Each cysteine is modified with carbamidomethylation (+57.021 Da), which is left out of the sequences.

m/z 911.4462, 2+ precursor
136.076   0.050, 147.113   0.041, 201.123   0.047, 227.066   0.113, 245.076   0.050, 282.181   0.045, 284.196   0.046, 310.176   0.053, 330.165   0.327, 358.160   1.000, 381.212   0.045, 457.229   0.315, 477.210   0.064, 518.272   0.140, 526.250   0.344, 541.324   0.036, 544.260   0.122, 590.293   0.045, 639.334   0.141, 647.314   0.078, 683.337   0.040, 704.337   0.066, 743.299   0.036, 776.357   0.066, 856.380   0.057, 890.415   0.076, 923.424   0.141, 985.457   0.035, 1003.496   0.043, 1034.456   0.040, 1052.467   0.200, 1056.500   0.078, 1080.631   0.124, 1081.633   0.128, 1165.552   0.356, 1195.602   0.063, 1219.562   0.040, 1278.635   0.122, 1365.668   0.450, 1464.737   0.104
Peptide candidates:
  [+42.0106]-SDLVSILEFEEHAYK, 99%
PTMs: acetylation on the N-terminus
Mass error: -3.0 ppm
Bonds covered: 13 of 14
Source protein: (S)-2-hydroxy-acid oxidase (PSYICH_LOCUS1715, A0A9P0G381)
Location: 2-16
Observed mass: 1820.878 Da
Order not shown by the fragments: S1-D2
Peak assignments: 358.160 b3; 1365.668 y11; 1165.552 y9; 526.250 b5-H2O; 330.165 a3; 457.229 b4; 1052.467 y8; 639.334 b6-H2O; 923.424 y7; 518.272 y4; 544.260 b5; 1278.635 y10; 227.066 b2-H2O; 1464.737 y12; 647.314 y5; 776.357 y6; 310.176 y2; 245.076 b2; 136.076 Imm-Y; 201.123 int. SI; 381.212 y3; 147.113 y1; 1034.456 y8-H2O; 683.337 y11(2+)

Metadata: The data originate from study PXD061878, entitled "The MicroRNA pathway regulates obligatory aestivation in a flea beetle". This sample is of Psylliodes chrysocephalus origin. The protease here was trypsin. The peptide ions were fragmented by HCD; the mass spectrometer was Q Exactive.